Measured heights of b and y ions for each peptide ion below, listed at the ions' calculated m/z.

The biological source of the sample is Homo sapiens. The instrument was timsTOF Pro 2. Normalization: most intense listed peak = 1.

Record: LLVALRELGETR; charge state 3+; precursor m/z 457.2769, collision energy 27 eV
(227.175,0.19) (b2)
(276.167,0.27) (y2)
(397.281,0.09) (b4)
(430.733,0.33) (y7^2)
(462.231,0.36) (y4)
(487.275,0.35) (y8^2)
(522.793,0.61) (y9^2)
(572.328,1.00) (y10^2)
(575.315,0.30) (y5)
(628.870,0.73) (y11^2)
(704.357,0.32) (y6)
(795.509,0.19) (b7)
(973.543,0.14) (y8)

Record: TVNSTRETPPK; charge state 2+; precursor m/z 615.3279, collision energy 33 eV
(244.166,0.31) (y2)
(341.218,1.00) (y3)
(442.266,0.69) (y4)
(503.246,0.39) (b5)
(571.309,0.56) (y5)
(659.347,0.61) (b6)
(788.390,0.12) (b7)
(828.457,0.13) (y7)
(889.437,0.54) (b8)
(915.489,0.14) (y8)
(986.490,0.33) (b9)
(1029.532,0.32) (y9)

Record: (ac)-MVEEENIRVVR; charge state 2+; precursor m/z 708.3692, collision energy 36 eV
(274.187,0.21) (y2)
(373.256,1.00) (y3)
(402.169,0.62) (b3)
(529.357,0.25) (y4)
(531.212,0.96) (b4)
(660.255,0.58) (b5)
(756.484,0.23) (y6)
(1043.483,0.79) (b8)
(1142.551,0.94) (b9)
(1143.612,0.23) (y9)
(1241.620,0.94) (b10)
(1242.680,0.21) (y10)